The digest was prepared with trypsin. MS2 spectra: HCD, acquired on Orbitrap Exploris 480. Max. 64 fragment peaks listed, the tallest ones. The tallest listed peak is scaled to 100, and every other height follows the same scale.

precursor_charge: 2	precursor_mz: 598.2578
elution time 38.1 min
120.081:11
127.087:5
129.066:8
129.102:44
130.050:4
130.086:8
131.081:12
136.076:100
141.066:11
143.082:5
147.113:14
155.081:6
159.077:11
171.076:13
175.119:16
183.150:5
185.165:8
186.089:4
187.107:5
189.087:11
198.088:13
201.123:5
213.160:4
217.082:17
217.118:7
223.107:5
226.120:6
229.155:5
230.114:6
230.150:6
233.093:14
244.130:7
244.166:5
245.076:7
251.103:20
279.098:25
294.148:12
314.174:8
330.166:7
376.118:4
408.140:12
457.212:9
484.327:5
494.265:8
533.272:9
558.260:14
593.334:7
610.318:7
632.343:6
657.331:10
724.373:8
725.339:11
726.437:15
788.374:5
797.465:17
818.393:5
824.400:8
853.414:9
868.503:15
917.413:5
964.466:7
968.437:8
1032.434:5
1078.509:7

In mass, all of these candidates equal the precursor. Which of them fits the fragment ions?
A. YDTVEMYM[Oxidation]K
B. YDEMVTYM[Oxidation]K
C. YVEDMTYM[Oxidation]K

It's B: YDEMVTYM[Oxidation]K.

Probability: 0.99
Annotation:
- y1-18, 129.102
- y1-17, 130.086
- Imm-Y, 136.076
- y1, 147.113
- y2-64, 230.150
- a2, 251.103
- b2, 279.098
- y2, 294.148
- DEM internal, 376.118
- b3, 408.140
- y3, 457.212
- y4, 558.260
- y5-64, 593.334
- y5, 657.331
- y6-64, 724.373
- y6, 788.374
- y7-64, 853.414
- y7, 917.413
- y8-64, 968.437
- y8, 1032.434